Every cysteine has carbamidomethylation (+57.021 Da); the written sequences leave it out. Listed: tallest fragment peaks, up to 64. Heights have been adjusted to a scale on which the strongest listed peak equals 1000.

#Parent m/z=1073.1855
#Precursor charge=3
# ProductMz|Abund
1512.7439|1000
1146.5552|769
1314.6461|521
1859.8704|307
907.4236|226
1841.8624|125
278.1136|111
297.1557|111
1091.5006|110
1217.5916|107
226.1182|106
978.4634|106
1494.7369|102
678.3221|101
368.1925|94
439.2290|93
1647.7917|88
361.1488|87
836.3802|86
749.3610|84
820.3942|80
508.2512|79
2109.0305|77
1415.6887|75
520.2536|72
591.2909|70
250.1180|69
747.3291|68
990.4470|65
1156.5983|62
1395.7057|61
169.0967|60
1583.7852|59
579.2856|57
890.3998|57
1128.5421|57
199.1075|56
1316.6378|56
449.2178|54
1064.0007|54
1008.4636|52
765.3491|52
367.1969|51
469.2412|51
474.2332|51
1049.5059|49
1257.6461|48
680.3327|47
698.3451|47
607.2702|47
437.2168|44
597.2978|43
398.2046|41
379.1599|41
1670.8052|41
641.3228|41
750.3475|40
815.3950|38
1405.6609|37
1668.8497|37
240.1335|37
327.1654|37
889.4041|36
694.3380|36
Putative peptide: NYTLDSAAATTPQAAASAPTPAPAASAASAAACAK
Match confidence: 0.99
Formula: C135H217N39O50S
Theoretical neutral mass: 3216.5357 Da
Intensity explained: 80%
Backbone bonds with an ion: 24 of 34
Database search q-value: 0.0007
Organism: Cricetulus griseus
Neutral mass: 3216.535 Da
Interpreted peaks: 449.2178 -> y4, 520.2536 -> y5, 591.2909 -> y6, 678.3221 -> y7, 749.3610 -> y8, 820.3942 -> y9, 978.4634 -> y11, 1049.5059 -> y12, 1146.5552 -> y13, 1217.5916 -> y14, 1314.6461 -> y15, 1415.6887 -> y16, 1512.7439 -> y17, 1583.7852 -> y18, 1670.8052 -> y19, 2109.0305 -> y24, 278.1136 -> b2, 379.1599 -> b3, 607.2702 -> b5, 765.3491 -> b7, 836.3802 -> b8, 907.4236 -> b9, 1008.4636 -> b10, 1405.6609 -> b14, 1128.5421 -> y13-H2O, 1494.7369 -> y17-H2O, 361.1488 -> b3-H2O, 474.2332 -> b4-H2O, 747.3291 -> b7-H2O, 889.4041 -> b9-H2O, 890.3998 -> b9-NH3, 990.4470 -> b10-H2O, 1091.5006 -> b11-H2O, 250.1180 -> a2, 169.0967 -> internal-AP, 199.1075 -> internal-TP, 226.1182 -> internal-PQ, 240.1335 -> internal-APA, 297.1557 -> internal-PQA, 327.1654 -> internal-TPQ, 367.1969 -> internal-APTP, 368.1925 -> internal-PQAA, 398.2046 -> internal-TPQA, 439.2290 -> internal-PQAAA, 469.2412 -> internal-PAASAA

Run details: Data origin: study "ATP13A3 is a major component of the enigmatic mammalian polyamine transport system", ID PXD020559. The sample comes from Cricetulus griseus. The study asks why mutant Chinese hamster ovary cells (CHO-MG) take up less polyamine and resist the polyamine synthesis inhibitor MGBG. Label-free membrane proteomics compared four biological replicates each of wild-type CHO and CHO-MG cells, alongside genome sequencing and knockdown or complementation of ATP13A3. Recorded for this sample: strain: CHO cells; material: cells; extract: membrane fraction. Proteolytic enzyme: trypsin. Tandem mass spectra were obtained on Q Exactive HF. Charge deconvolution was applied to those fragments whose charge was readable.